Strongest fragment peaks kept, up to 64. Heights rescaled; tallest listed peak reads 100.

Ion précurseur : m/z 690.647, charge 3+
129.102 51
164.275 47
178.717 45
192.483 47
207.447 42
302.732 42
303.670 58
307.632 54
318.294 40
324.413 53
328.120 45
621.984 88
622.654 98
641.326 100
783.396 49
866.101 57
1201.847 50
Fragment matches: none
Call: unassigned

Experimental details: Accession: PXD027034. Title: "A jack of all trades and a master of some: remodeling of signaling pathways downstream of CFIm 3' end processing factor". Sample: Homo sapiens. Sample conditions: material: cultured cells (cell line). The instrument was Q Exactive HF.